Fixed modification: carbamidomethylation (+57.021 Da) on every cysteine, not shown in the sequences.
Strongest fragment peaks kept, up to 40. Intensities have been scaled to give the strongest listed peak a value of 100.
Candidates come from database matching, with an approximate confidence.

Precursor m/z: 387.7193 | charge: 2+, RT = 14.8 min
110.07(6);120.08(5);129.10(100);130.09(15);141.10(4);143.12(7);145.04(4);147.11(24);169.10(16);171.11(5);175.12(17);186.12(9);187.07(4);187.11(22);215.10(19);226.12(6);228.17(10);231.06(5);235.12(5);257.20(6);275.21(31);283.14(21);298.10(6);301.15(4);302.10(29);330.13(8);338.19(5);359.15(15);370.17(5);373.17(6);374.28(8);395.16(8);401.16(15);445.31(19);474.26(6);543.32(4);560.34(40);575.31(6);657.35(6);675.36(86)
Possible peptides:
1. VDDAVKK	0.99
Modified residues: none
Elemental formula: C33H59N9O12
Calculated monoisotopic mass: 773.4283 Da
Bond coverage: 6 of 6
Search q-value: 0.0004
Observed mass: 773.424 Da
Residues the ladder does not order: none
Assignments:
110.07(6) "unknown";120.08(5) "unknown";129.10(100) "y1-H2O";130.09(15) "y1-NH3";141.10(4) "unknown";143.12(7) "internal-AV-CO";145.04(4) "unknown";147.11(24) "y1";169.10(16) "unknown";171.11(5) "internal-AV";175.12(17) "unknown";186.12(9) "unknown";187.07(4) "internal-DA";187.11(22) "a2";215.10(19) "b2";226.12(6) "unknown";228.17(10) "internal-VK";231.06(5) "internal-DD";235.12(5) "unknown";257.20(6) "y2-H2O";275.21(31) "y2";283.14(21) "unknown";298.10(6) "unknown";301.15(4) "unknown";302.10(29) "internal-DDA";330.13(8) "b3";338.19(5) "y6^2";359.15(15) "unknown";370.17(5) "unknown";373.17(6) "a4";374.28(8) "y3";395.16(8) "unknown";401.16(15) "b4";445.31(19) "y4";474.26(6) "unknown";543.32(4) "unknown";560.34(40) "y5";575.31(6) "unknown";657.35(6) "y6-H2O";675.36(86) "y6"

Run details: Digested with trypsin. Note that the data were acquired on Orbitrap Exploris 480 with HCD fragmentation.